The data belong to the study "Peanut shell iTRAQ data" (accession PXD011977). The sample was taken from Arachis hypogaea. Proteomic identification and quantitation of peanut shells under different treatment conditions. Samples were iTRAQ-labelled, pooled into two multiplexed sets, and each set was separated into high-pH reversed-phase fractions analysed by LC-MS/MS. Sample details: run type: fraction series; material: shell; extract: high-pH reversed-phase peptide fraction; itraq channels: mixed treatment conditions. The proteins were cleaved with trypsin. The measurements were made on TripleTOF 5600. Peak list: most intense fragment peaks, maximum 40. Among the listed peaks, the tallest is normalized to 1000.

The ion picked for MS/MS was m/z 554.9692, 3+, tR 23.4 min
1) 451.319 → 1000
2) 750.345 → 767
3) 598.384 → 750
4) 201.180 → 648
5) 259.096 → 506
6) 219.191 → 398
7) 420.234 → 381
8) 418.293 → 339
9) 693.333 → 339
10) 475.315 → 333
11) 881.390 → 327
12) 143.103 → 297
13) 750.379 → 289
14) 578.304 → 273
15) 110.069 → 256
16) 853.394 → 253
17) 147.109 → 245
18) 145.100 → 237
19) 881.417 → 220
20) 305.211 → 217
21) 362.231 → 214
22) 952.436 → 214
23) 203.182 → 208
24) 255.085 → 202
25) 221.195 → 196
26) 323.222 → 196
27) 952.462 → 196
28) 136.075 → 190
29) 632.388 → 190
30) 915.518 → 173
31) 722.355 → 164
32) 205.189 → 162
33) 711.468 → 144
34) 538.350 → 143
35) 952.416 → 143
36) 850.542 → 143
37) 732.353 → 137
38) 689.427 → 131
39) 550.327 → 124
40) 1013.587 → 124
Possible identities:
1) [iTRAQ8plex]-DGTN[Deamidated]GMAIFK[iTRAQ8plex], 99%
Modifications: an iTRAQ 8-plex tag on the N-terminus, deamidation on N4 and an iTRAQ 8-plex tag on K10
Explained intensity: 43%
Cleavages seen: 8 of 9
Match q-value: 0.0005
Precursor neutral mass: 1661.886 Da
Assignments: 305.211 cleaved tag, 420.234 b1, 451.319 y1, 578.304 b3, 598.384 y2, 693.333 b4, 711.468 y3, 722.355 a5, 732.353 b5-H2O, 750.345 b5, 853.394 a6, 881.390 b6, 952.436 b7